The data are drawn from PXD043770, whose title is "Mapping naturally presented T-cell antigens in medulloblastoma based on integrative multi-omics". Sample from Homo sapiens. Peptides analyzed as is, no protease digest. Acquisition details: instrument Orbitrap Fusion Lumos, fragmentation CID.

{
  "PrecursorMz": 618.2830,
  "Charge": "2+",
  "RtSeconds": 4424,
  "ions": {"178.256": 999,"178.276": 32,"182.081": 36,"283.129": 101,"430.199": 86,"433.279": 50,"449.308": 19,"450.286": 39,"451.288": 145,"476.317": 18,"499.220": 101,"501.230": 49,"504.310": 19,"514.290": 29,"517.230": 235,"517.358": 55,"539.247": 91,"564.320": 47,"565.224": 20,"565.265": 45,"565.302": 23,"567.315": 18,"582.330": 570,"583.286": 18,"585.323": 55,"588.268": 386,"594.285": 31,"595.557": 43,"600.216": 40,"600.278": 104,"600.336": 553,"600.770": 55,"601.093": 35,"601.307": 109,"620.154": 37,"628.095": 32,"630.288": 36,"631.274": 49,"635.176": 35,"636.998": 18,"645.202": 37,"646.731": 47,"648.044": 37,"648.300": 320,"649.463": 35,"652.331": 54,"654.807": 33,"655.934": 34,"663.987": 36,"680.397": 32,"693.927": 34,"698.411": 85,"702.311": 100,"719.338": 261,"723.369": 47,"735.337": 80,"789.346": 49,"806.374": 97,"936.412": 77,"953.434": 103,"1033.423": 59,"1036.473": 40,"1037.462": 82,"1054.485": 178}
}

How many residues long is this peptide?
Peptide length = 11 residues.

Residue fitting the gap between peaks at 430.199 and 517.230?
Here the gap is 87.031, a match for serine (S) with its residue mass of 87.032.

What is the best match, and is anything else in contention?
AIDSNFASFTY 0.99

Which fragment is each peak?
182.081 y1; 283.129 y2; 430.199 y3; 499.220 y4-H2O; 501.230 b5; 517.230 y4; 588.268 y5; 630.288 b6-H2O; 631.274 b6-NH3; 648.300 b6; 702.311 b7-NH3; 719.338 b7; 735.337 y6; 789.346 b8-NH3; 806.374 b8; 936.412 y8; 953.434 b9; 1033.423 y9-H2O; 1036.473 b10-H2O; 1037.462 b10-NH3; 1054.485 b10

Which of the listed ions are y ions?
y1, y2, y3, y4, y5, y6 and y8.

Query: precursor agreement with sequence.
Taking 618.2826 as the calculated m/z, the error equals +0.7 ppm.

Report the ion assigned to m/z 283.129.
Peak at m/z 283.129, assigned y2: the last 2 residues (TY), charge 1+.

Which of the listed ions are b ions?
b5, b6, b7, b8, b9 and b10.